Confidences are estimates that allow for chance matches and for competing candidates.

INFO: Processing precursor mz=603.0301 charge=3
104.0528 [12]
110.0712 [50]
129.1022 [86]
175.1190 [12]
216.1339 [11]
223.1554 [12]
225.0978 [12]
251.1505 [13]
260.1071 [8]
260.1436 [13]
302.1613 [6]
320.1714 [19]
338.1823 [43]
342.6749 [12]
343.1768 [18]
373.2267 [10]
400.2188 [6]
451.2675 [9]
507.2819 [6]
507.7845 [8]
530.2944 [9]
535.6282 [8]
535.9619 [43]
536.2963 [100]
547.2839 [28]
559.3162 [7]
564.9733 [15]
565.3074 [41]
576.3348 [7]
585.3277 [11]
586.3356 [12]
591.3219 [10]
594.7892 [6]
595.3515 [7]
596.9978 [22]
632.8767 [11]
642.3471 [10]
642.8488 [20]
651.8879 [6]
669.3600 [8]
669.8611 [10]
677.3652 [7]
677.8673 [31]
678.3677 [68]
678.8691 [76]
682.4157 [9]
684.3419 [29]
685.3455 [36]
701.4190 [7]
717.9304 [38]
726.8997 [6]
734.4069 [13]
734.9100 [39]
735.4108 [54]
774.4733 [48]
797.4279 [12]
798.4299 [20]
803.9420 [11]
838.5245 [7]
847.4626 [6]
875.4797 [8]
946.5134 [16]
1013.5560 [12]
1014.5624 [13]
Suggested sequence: MKIAVIGKGGREHALVK [90%]
Modifications: none
Elemental formula: C80H143N25O20S
Calculated monoisotopic mass: 1806.0662 Da
Error: +1.3 ppm
Bond coverage: 6 of 16
Precursor neutral mass: 1806.068 Da
Stretches of unproven order: G7-K17
Peak annotations: 576.33 [y11^2], 632.88 [y12^2], 682.42 [y13^2], 717.93 [y14^2], 774.47 [y15^2], 838.52 [y16^2], 260.14 [b2], 373.23 [b3], 129.10 [y1-H2O], 104.05 [imm M], 110.07 [imm H]
Probable second peptide in the scan: LSHIANGVSKLHGEVSR (3+, m/z 602.00): 175.12 [y1], 338.18 [b3], 451.27 [b4], 547.28 [y5], 684.34 [y6], 797.43 [y7]

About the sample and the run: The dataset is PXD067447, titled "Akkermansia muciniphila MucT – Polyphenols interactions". Sample species: Akkermansia muciniphila ATCC BAA-835. Experimental condition: strain: MucT (ATCC BAA-835); material: cells; medium: basal medium; treatment: vehicle control; time: 21 h. Proteins were cut into peptides with trypsin. These are HCD spectra acquired on Orbitrap Exploris 480.